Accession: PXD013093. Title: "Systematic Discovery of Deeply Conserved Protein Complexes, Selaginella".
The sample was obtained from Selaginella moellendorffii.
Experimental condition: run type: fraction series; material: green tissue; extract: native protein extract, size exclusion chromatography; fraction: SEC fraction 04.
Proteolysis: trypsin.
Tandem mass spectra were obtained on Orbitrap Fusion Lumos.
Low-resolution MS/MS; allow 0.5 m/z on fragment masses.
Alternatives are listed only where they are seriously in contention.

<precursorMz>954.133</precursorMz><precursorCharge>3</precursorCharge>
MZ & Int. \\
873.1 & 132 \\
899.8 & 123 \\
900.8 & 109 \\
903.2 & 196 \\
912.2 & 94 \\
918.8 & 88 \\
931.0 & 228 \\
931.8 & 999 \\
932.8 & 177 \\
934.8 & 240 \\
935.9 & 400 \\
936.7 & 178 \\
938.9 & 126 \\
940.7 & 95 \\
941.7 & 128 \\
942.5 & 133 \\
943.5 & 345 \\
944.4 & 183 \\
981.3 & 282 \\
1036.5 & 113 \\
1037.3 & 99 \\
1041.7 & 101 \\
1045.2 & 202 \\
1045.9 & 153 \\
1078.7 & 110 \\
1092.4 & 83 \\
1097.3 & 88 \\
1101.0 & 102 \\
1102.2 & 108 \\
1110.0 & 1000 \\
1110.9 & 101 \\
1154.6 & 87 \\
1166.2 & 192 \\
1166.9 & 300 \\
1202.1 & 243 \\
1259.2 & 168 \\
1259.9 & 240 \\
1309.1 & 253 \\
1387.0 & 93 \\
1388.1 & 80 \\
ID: LMVDAIEQVGGIFVITADHGNAEDM(ox)AK
Certainty: 90%
Alternative assignments: none
Mods: oxidation on M25; Chemical formula: C123H198N32O42S2; Calculated monoisotopic mass: 2859.3783 Da; Intensity explained: 34%; Order not shown by the fragments: L1-V3, D4-A5, Q8-V9, G11-K27
Fragment matches: 903.2: y17(2+), 931.8: y18(2+), 1045.2: y20(2+), 1110.0: y21(2+), 1166.2: y22(2+), 1259.2: y24(2+)